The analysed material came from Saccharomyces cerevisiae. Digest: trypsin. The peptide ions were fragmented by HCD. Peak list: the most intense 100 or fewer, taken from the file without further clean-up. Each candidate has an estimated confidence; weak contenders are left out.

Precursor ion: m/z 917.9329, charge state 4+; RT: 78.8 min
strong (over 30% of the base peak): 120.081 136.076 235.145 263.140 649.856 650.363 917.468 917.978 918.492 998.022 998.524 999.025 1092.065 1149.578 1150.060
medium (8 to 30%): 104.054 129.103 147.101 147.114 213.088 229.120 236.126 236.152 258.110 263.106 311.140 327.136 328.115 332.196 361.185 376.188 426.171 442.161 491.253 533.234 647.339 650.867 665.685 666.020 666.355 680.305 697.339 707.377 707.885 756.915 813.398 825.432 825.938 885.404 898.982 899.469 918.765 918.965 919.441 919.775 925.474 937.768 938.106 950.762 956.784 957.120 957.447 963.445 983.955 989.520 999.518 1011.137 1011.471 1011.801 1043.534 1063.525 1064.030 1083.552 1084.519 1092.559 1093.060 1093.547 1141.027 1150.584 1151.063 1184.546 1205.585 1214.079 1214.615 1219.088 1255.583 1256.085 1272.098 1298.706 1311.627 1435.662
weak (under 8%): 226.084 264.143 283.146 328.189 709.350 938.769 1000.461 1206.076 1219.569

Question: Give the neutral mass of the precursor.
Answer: It comes to 3667.702 Da, via (m/z − 1.00728) × 4.

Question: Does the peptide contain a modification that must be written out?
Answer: Yes, it carries deamidation on N13.

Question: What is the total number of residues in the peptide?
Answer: Length: 33 residues.

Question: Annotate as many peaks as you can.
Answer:
m/z 147.114: y_1
m/z 332.196: y_3
m/z 647.339: y_6
m/z 1043.534: y_10
m/z 1298.706: y_12
m/z 649.856: y_12(2+)
m/z 707.377: y_13(2+)
m/z 756.915: y_14(2+)
m/z 825.432: y_15(2+)
m/z 898.982: y_16(2+)
m/z 998.022: y_18(2+)
m/z 665.685: y_18(3+)
m/z 1063.525: y_19(2+)
m/z 709.350: y_19(3+)
m/z 1092.065: y_20(2+)
m/z 1149.578: y_21(2+)
m/z 1214.079: y_22(2+)
m/z 937.768: y_26(3+)
m/z 956.784: y_27(3+)
m/z 1011.137: y_28(3+)
m/z 263.140: b_2
m/z 491.253: b_4
m/z 129.103: y_1-H2O
m/z 989.520: y_18-NH3(2+)
m/z 1083.552: y_20-NH3(2+)
m/z 1205.585: y_22-NH3(2+)
m/z 235.145: a_2
m/z 213.088: int PD
m/z 229.120: int LD
m/z 263.106: int DF
m/z 283.146: int FY-CO
m/z 311.140: int FY
m/z 328.115: int PDD
m/z 328.189: int VLD
m/z 376.188: int LDF
m/z 426.171: int DFY
m/z 104.054: M immonium
m/z 120.081: F immonium
m/z 136.076: Y immonium
m/z 264.143: b_2+i
m/z 650.363: y_12(2+)+i
m/z 650.867: y_12(2+)+2i
m/z 666.020: y_18(3+)+i
m/z 666.355: y_18(3+)+2i
m/z 707.885: y_13(2+)+i
m/z 825.938: y_15(2+)+i
m/z 938.106: y_26(3+)+i
m/z 957.120: y_27(3+)+i
m/z 957.447: y_27(3+)+2i
m/z 998.524: y_18(2+)+i
m/z 999.025: y_18(2+)+2i
m/z 999.518: y_18(2+)+3i
m/z 1011.471: y_28(3+)+i
m/z 1011.801: y_28(3+)+2i
m/z 1064.030: y_19(2+)+i
m/z 1092.559: y_20(2+)+i
m/z 1093.060: y_20(2+)+2i
m/z 1206.076: y_22-NH3(2+)+i

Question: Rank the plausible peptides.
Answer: YVLDFYGGPDDEN[+0.9840]GMPTFHVDVRPALDSLDNAK
Certainty: 0.95

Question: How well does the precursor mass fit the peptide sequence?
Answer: Against the calculated m/z of 917.9267, the error is +6.8 ppm.

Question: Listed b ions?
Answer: b2 and b4.

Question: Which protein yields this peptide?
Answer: Holocytochrome-c synthase (CYC3, P06182), residues 216 to 248.